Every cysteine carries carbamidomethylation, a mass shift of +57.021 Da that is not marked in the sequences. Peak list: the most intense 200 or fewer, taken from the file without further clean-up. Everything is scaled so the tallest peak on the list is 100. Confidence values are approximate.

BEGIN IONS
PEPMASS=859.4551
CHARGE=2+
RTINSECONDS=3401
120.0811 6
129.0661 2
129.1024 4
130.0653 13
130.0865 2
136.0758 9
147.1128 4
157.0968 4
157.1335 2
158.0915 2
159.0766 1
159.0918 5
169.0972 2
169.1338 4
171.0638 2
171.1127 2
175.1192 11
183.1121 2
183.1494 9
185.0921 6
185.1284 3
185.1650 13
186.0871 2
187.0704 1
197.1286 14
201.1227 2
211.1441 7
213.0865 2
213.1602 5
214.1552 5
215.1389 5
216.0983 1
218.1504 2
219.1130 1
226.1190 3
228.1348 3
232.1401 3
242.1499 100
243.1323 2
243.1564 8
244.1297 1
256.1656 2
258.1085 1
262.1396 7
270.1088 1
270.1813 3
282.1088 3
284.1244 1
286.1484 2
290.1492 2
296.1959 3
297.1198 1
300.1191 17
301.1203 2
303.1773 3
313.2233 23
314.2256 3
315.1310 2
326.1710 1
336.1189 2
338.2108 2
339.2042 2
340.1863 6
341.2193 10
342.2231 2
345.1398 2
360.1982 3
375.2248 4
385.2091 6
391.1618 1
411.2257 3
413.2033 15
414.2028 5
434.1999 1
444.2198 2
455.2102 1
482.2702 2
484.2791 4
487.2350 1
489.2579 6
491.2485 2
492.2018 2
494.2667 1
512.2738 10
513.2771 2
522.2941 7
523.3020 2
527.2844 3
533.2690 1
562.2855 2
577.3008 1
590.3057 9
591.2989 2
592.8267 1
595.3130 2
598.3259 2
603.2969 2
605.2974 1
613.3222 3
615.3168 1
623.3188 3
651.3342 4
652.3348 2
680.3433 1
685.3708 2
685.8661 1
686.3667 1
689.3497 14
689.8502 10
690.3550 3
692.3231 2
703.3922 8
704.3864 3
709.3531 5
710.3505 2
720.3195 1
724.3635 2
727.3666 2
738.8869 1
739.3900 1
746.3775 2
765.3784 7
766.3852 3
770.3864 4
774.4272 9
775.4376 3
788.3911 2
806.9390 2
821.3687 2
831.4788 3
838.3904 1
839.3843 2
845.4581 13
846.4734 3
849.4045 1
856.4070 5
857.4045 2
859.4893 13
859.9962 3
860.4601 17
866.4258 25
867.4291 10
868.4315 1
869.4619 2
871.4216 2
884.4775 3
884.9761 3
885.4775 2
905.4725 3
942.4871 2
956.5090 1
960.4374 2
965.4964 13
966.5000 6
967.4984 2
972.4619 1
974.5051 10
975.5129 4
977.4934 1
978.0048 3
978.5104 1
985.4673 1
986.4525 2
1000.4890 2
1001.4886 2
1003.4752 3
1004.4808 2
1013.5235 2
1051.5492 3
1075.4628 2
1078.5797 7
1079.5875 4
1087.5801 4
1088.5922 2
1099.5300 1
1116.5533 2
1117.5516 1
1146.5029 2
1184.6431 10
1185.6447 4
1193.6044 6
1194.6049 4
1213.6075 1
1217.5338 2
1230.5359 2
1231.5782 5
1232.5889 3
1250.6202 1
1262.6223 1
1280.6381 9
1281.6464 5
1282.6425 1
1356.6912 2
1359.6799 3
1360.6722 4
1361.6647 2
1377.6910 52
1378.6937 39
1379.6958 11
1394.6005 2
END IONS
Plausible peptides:
* AGLVPSDLVTNEFLDK: 99%
Elemental formula: C77H124N18O26; Calculated monoisotopic mass: 1716.8934 Da; Precursor error: +1.3 ppm; Intensity explained: 55%; Measured neutral mass: 1716.896 Da; Order not fixed by the main ion series: A1-G2
Fragment matches: 147.1128 y_1; 262.1396 y_2; 375.2248 y_3; 522.2941 y_4; 651.3342 y_5; 765.3784 y_6; 866.4258 y_7; 965.4964 y_8; 1078.5797 y_9; 1193.6044 y_10; 1280.6381 y_11; 1377.6910 y_12; 689.3497 y_12++; 738.8869 y_13++; 129.0661 b_2; 242.1499 b_3; 341.2193 b_4; 129.1024 y_1-H2O; 130.0865 y_1-NH3; 244.1297 y_2-H2O; 849.4045 y_7-NH3; 1262.6223 y_11-H2O; 1359.6799 y_12-H2O; 1360.6722 y_12-NH3; 680.3433 y_12-H2O++; 214.1552 a_3; 313.2233 a_4; 157.0968 internal PS-CO; 169.1338 internal VP-CO; 171.1127 internal GL; 183.1121 internal VT-H2O; 185.0921 internal PS; 197.1286 internal VP; 201.1227 internal VT; 216.0983 internal TN; 270.1813 internal GLV; 282.1088 internal PSD-H2O; 300.1191 internal PSD; 345.1398 internal TNE; 391.1618 internal NEF; 413.2033 internal PSDL; 512.2738 internal PSDLV; 613.3222 internal PSDLVT; 120.0811 Imm-F; 301.1203 internal PSD isotope; 314.2256 a_4 isotope; 342.2231 b_4 isotope; 414.2028 internal PSDL isotope; 513.2771 internal PSDLV isotope; 523.3020 y_4 isotope; 652.3348 y_5 isotope; 689.8502 y_12++ isotope; 690.3550 y_12++ 2nd isotope; 739.3900 y_13++ isotope; 766.3852 y_6 isotope; 867.4291 y_7 isotope; 868.4315 y_7 2nd isotope; 966.5000 y_8 isotope; 967.4984 y_8 2nd isotope; 1079.5875 y_9 isotope; 1194.6049 y_10 isotope; 1281.6464 y_11 isotope; 1282.6425 y_11 2nd isotope; 1361.6647 y_12-NH3 isotope; 1378.6937 y_12 isotope; 1379.6958 y_12 2nd isotope
Probable second peptide in the scan: LVQGEAGSETSYGDPLEAALTWQR/3 at m/z 860.09, with 175.1192 y_1; 213.1602 b_2; 303.1773 y_2; 489.2579 y_3; 527.2844 b_5; 590.3057 y_4; 703.3922 y_5; 774.4272 y_6; 845.4581 y_7; 871.4216 b_9; 972.4619 b_10; 974.5051 y_8; 1184.6431 y_10; 1356.6912 y_12; 1394.6005 b_14

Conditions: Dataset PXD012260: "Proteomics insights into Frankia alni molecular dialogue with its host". The origin of the sample is Frankia alni ACN14a. Proteins were proteolysed with trypsin. Spectrometer: Q Exactive.